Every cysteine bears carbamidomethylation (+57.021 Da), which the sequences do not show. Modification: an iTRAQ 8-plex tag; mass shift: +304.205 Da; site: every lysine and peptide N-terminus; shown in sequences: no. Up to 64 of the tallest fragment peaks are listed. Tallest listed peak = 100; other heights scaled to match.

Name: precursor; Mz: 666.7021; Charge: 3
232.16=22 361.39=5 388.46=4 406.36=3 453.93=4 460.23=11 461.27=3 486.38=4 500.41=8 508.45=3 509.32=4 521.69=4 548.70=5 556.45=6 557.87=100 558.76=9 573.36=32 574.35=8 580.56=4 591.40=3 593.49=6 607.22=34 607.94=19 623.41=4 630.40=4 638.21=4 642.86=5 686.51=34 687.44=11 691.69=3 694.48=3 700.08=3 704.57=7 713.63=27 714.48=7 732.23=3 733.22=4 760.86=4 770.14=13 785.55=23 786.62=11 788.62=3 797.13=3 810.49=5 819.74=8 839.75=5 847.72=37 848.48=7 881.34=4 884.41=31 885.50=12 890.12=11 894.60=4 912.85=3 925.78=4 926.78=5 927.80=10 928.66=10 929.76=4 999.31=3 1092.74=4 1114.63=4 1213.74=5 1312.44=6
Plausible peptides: unidentified

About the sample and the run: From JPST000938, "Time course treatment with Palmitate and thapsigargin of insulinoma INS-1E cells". The sample is from Rattus rattus. Enzymatic digestion was performed using trypsin. The instrument was LTQ Orbitrap Velos, and the fragmentation method was CID. Fragments were measured at unit resolution, so match them within 0.5 m/z.